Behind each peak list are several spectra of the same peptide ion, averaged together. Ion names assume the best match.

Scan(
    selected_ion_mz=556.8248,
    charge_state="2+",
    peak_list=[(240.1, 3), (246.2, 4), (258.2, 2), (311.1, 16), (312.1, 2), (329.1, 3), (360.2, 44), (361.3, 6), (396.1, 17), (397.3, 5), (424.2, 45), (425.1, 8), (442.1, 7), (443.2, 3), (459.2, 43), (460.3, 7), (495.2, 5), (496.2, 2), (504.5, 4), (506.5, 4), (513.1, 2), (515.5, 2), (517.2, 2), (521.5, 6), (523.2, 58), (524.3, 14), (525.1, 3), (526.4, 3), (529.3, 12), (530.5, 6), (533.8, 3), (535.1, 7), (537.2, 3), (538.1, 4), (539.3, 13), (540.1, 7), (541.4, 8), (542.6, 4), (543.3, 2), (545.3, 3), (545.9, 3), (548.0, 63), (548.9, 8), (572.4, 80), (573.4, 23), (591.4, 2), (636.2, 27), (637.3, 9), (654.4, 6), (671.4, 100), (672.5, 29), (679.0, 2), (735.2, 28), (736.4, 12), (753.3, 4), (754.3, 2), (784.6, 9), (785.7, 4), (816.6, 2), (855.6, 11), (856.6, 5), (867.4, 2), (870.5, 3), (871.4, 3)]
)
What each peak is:
ion	m/z
b2-H2O	240.1
y2	246.2
b2	258.2
b3-H2O	311.1
b3	329.1
y3	360.2
y3 iso1	361.3
b4-H2O	424.2
y4	459.2
y4 iso1	460.3
b5-H2O	523.2
b5	541.4
b5 iso1	542.6
parent-H2O++	548.0
y5	572.4
y5 iso1	573.4
b6-H2O	636.2
b6-H2O iso1	637.3
y6	671.4
y6 iso1	672.5
y7	784.6
y7 iso1	785.7
y8	855.6
y8 iso1	856.6
b8	867.4
ID: EQAIVLVNAR (secure)
Chemical formula: C48H85N15O15
Intensity explained: 73%
From protein: Utrophin (Utrn, G3V7L1)
Taxon: Rattus norvegicus
Residues the ladder does not order: E1-Q2, A9-R10

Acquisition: Sample origin: Rattus norvegicus. Fragmentation: CID. Low-resolution MS/MS; allow 0.5 m/z on fragment masses.